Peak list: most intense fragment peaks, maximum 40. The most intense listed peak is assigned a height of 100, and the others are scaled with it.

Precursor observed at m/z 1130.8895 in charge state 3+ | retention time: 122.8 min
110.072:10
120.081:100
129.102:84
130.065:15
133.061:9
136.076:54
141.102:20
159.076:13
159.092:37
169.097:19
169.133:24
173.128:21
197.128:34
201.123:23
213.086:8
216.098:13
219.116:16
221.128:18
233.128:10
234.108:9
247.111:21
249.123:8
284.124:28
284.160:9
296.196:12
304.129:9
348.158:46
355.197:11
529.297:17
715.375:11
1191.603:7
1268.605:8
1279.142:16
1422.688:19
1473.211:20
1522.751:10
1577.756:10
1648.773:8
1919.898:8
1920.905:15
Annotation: 129.10: y1-H2O, 136.08: imm Y, 173.13: a2, 201.12: b2, 284.16: b3-CH4SO, 348.16: b3, 715.38: y6, 1191.60: y10, 1279.14: y25++, 1577.76: y14, 1648.77: y15, 1919.90: y18, 1920.91: y18 13C
Suggested sequence: TVM[+15.9949]VTGDNPLTAAAIAAEAGVDDYLAEARPEDK
Reliability: fairly high, 90%
Precursor mass error: +5.0 ppm

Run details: The protease here was trypsin. Mass spectrometer: Q Exactive HF.